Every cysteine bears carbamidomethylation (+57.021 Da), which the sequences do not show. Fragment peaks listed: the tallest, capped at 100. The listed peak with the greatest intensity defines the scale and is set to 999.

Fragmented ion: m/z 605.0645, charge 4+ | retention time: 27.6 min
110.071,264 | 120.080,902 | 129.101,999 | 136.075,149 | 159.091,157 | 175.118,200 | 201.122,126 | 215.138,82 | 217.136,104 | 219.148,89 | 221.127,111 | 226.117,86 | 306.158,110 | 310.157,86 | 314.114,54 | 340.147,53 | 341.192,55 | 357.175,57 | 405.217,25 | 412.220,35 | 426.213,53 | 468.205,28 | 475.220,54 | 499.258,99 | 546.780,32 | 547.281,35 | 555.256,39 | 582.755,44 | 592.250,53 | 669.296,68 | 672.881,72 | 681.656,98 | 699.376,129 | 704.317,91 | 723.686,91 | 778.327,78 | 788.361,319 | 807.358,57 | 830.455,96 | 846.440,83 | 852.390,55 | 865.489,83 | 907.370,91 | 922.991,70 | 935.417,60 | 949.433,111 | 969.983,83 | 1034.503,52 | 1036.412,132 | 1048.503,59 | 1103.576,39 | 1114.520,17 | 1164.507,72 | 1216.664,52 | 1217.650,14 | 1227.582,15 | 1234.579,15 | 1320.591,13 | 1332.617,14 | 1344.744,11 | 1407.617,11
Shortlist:
#1 QAMLENASDIKLEKFSISAHGK	high, 90%
PTMs: none
Mass error: -5.4 ppm
Matched intensity: 49%
Measured neutral mass: 2416.229 Da
Assignments: 341.19: y3, 499.26: y5, 699.38: y7, 846.44: y8, 1103.58: y10, 1216.66: y11, 1344.74: y12, 672.88: y12++, 830.46: y15++, 922.99: y17++, 129.10: y1-H2O, 314.11: b3-NH3, 426.21: b4-H2O, 555.26: b5-H2O, 669.30: b6-H2O, 357.18: internal LEN, 110.07: imm. H, 120.08: imm. F

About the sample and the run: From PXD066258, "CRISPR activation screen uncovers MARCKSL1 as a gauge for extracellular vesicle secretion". Sample species: Homo sapiens. The study asks how cells balance plasma membrane budding and late endosome fusion in extracellular vesicle release, following up a CRISPRa screen that identified MARCKSL1 as a regulator of CD63 surface display. These runs are gel bands from TurboID proximity biotinylation pull-downs used to find MARCKSL1 interaction partners in human cells. The proteins had been digested by trypsin. Ions fragmented via HCD.